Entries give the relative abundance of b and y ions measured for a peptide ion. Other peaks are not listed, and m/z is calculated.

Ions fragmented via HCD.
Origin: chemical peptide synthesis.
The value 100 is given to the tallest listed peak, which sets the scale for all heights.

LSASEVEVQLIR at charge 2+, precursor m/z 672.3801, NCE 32
175.119 : 25 y1
201.123 : 37 b2
288.203 : 16 y2
359.193 : 8 b4
401.287 : 18 y3
488.235 : 8 b5
529.346 : 30 y4
536.803 : 2 y9++
572.322 : 2 y10++
587.304 : 2 b6
628.414 : 48 y5
716.346 : 2 b7
757.457 : 100 y6
856.525 : 98 y7
985.568 : 41 y8
1056.557 : 3 b10
1072.600 : 69 y9
1143.637 : 42 y10
1230.669 : 24 y11

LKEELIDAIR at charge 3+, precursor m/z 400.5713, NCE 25
175.119 : 7 y1
237.637 : 2 y4++
242.186 : 3 b2
288.203 : 9 y2
294.179 : 3 y5++
307.181 : 3 b5++
359.240 : 25 y3
371.229 : 1 b3
474.267 : 100 y4
500.271 : 12 b4
543.811 : 4 y9++
587.351 : 12 y5
613.356 : 36 b5
726.440 : 1 b6
841.467 : 1 b7

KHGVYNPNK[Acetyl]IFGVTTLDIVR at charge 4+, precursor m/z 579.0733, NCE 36
175.119 : 22 y1
266.161 : 8 b2
274.187 : 12 y2
308.195 : 2 y5++
323.183 : 2 b3
360.858 : 2 b9+++
387.271 : 51 y3
422.251 : 7 b4
455.730 : 5 b8++
502.298 : 100 y4
540.783 : 58 b9++
560.822 : 1 y10++
585.314 : 9 b5
597.325 : 19 b10++
615.382 : 60 y5
670.859 : 9 b11++
699.357 : 41 b6
716.430 : 45 y6
748.904 : 4 b13++
817.478 : 48 y7
910.453 : 8 b8
916.546 : 2 y8
973.568 : 11 y9
1080.558 : 12 b9
1120.636 : 7 y10
1193.643 : 7 b10

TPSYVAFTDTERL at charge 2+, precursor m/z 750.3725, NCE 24
199.108 : 25 b2
286.140 : 15 b3
449.203 : 30 b4
518.293 : 15 y4
548.271 : 45 b5
619.309 : 25 b6
633.320 : 15 y5
684.825 : 15 b12++
699.849 : 35 y12++
734.368 : 40 y6
766.377 : 10 b7
881.436 : 55 y7
952.473 : 100 y8
1051.542 : 45 y9
1214.605 : 15 y10
1301.637 : 25 y11

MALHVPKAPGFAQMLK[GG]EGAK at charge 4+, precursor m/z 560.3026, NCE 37
147.113 : 26 y1
203.085 : 24 b2
218.150 : 8 y2
275.171 : 46 y3
380.222 : 7 y6++
404.214 : 59 y4
424.744 : 5 b8++
445.742 : 4 y7++
453.228 : 64 b4
501.781 : 11 b10++
552.296 : 98 b5
575.315 : 27 b11++
610.834 : 19 b12++
612.332 : 3 b16+++
646.352 : 100 y5
649.349 : 4 b6
674.863 : 26 b13++
695.861 : 13 y12++
731.380 : 6 y13++
740.384 : 7 b14++
759.436 : 68 y6
777.444 : 3 b7
843.953 : 6 y15++
848.481 : 10 b8
890.476 : 41 y7
1018.535 : 12 y8
1089.572 : 6 y9
1220.661 : 3 b12
1236.641 : 3 y10
1293.662 : 3 y11
1390.715 : 5 y12

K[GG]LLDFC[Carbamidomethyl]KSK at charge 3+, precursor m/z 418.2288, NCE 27
147.113 : 14 y1
234.145 : 24 y2
261.639 : 8 y4++
335.173 : 100 y5++
356.229 : 31 b2
362.240 : 25 y3
392.687 : 33 y6++
449.229 : 83 y7++
469.313 : 8 b3
505.771 : 49 y8++
522.270 : 51 y4
584.340 : 16 b4
669.339 : 40 y5
731.409 : 2 b5
784.366 : 64 y6
891.439 : 1 b6
897.450 : 32 y7
1010.534 : 13 y8

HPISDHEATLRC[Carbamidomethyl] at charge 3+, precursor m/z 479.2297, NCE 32
179.048 : 10 y1
235.119 : 31 b2
275.144 : 1 y4++
275.635 : 6 b5++
335.150 : 25 y2
344.164 : 49 b6++
348.203 : 2 b3
408.685 : 28 b7++
443.714 : 31 y7++
444.204 : 18 b8++
448.234 : 17 y3
494.728 : 2 b9++
501.227 : 7 y8++
544.743 : 43 y9++
549.281 : 47 y4
550.262 : 52 b5
551.270 : 12 b10++
601.285 : 26 y10++
620.318 : 100 y5
649.812 : 77 y11++
687.321 : 8 b6
749.361 : 53 y6
886.420 : 13 y7
1001.447 : 5 y8
1088.479 : 22 y9
1201.563 : 3 y10

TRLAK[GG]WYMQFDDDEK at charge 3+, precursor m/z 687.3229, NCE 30
147.113 : 17 y1
276.155 : 35 y2
342.711 : 7 b5++
371.240 : 5 b3
391.182 : 15 y3
435.751 : 25 b6++
442.277 : 31 b4
506.209 : 23 y4
514.206 : 6 y8++
517.283 : 38 b7++
582.803 : 23 b8++
621.236 : 37 y5
646.832 : 10 b9++
684.415 : 44 b5
768.305 : 100 y6
870.494 : 37 b6
896.363 : 61 y7
1027.404 : 96 y8
1033.558 : 36 b7
1164.598 : 15 b8
1190.467 : 34 y9
1292.657 : 6 b9
1376.546 : 5 y10

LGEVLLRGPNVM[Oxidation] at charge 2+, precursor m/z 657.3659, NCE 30
166.053 : 63 y1
171.113 : 46 b2
265.122 : 34 y2
300.155 : 100 b3
399.224 : 42 b4
458.258 : 4 y8++
468.287 : 4 b9++
476.217 : 13 y4
512.308 : 17 b5
525.309 : 7 b10++
533.239 : 21 y5
574.843 : 4 b11++
625.392 : 28 b6
689.340 : 52 y6
781.493 : 38 b7
802.424 : 87 y7
838.515 : 13 b8
915.508 : 92 y8
1014.576 : 29 y9
1049.610 : 23 b10
1143.619 : 5 y10
1148.679 : 19 b11
1200.641 : 14 y11